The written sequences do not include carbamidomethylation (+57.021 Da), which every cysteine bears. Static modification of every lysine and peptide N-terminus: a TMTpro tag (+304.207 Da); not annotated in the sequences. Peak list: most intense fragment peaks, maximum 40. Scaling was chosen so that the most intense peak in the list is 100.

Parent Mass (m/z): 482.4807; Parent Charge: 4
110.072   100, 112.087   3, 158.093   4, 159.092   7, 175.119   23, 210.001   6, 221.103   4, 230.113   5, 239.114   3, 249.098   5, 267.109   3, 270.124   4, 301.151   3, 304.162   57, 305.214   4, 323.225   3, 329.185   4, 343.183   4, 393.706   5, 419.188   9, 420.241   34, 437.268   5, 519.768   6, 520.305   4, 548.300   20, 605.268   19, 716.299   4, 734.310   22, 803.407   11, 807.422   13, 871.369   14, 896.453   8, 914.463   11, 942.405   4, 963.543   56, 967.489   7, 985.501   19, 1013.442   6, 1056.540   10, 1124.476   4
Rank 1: DQHTQAAHEWDER
Assignment confidence: near certain
PTMs: only the fixed ones; Elemental formula: C75[13C]7H120N24[15N]2O28; Precursor error: -0.2 ppm; Cleavages seen: 12 of 12; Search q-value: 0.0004; Source protein: Scaffold attachment factor B2 (LOC103065677, A0A9F5J0A5); Protein's organism: Python bivittatus; Precursor neutral mass: 1925.894 Da
Explained peaks:
imm(H)	110.072
imm(R-NH3)	112.087
y1-NH3	158.093
imm(W)	159.092
y1	175.119
int HT-H2O	221.103
int TQ	230.113
int HT	239.114
int HE-H2O	249.098
int HE	267.109
int TQA	301.151
y2	304.162
cleaved tag	305.214
b3^2	343.183
b4^2	393.706
y3	419.188
b1	420.241
b7-H2O^2	519.768
a2	520.305
b2	548.300
y4	605.268
y5-H2O	716.299
y5	734.310
y6	871.369
b5-H2O	896.453
b5	914.463
y7	942.405
b6-H2O	967.489
b6	985.501
y8	1013.442
b7	1056.540
y9-NH3	1124.476

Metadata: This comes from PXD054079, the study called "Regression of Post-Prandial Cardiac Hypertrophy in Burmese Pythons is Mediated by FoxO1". The sample material stems from Python bivittatus. Sample details: material: heart ventricle tissue; mixed: pooled feeding timepoints (TMT multiplex). The proteins had been digested by trypsin. MS/MS acquired on Q Exactive HF-X. These are deconvoluted peaks, so an ion of higher charge, the precursor included, can appear at its 1+ m/z.